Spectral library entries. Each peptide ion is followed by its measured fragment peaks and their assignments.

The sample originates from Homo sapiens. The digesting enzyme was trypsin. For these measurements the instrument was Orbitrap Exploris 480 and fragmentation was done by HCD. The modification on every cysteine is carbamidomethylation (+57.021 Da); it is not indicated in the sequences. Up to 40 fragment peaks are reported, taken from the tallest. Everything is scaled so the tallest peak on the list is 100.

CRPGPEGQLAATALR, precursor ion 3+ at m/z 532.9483
110.071 : 21.4
129.065 : 19.9
129.102 : 24.5
136.075 : 37.1
147.076 : 54.1
175.071 : 28.5
175.117 : 21.8 <y(1)>
199.180 : 11.5
214.081 : 18.0
317.138 : 24.9 <b(2)>
386.181 : 22.5
441.695 : 32.3 <b(8)^2>
457.563 : 58.7
460.286 : 28.7 <y(4)>
463.254 : 21.0
471.212 : 17.7 <b(4)>
495.268 : 14.1
498.240 : 12.3 <b(9)^2>
511.778 : 26.0
531.322 : 69.0 <y(5)>
602.359 : 100.0 <y(6)>
617.312 : 24.2
624.319 : 14.0
624.813 : 13.7
632.359 : 16.4
633.323 : 32.6
634.308 : 14.8
683.358 : 11.9
685.840 : 34.4
697.306 : 19.3 <b(6)>
702.851 : 14.5 <b(14)-18^2>
711.365 : 52.3
711.866 : 54.3
715.441 : 37.4 <y(7)>
754.321 : 15.3 <b(7)>
755.357 : 11.2
788.436 : 39.3
882.383 : 60.2 <b(8)>
925.496 : 12.8
1022.547 : 26.8
Conf.: very likely